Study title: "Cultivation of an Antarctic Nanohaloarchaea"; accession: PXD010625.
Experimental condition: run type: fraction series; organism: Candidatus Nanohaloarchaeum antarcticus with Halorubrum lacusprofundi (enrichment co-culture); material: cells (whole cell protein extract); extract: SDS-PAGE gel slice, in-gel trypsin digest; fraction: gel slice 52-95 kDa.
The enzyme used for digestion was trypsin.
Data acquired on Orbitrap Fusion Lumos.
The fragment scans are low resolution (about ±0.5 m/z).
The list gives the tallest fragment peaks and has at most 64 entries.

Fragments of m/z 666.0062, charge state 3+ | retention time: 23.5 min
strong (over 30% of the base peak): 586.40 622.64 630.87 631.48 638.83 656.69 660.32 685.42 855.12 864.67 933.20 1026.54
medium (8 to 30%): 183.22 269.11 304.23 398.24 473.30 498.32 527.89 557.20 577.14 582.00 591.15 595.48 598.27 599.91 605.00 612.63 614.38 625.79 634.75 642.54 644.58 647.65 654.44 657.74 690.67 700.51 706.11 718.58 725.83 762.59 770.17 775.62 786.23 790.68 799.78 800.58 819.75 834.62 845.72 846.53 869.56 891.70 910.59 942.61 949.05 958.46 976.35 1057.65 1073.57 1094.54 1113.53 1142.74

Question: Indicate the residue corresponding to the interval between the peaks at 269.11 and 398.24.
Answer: Taking the difference yields 129.13, in agreement with glutamate (E), residue mass 129.04.

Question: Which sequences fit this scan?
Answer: MHEQRKEDGSLVLNPSR 99%

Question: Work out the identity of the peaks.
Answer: b2 = 269.11; b3 = 398.24; y4 = 473.30; b8^2+ = 527.89; y5 = 586.40; b10^2+ = 599.91; y16^3+ = 622.64; b11^2+ = 656.69; p-18^3+ = 660.32; y6 = 685.42; b12^2+ = 706.11; b13^2+ = 762.59; b14^2+ = 819.75; y15^2+ = 864.67; y16^2+ = 933.20; y9 = 942.61; y10 = 1057.65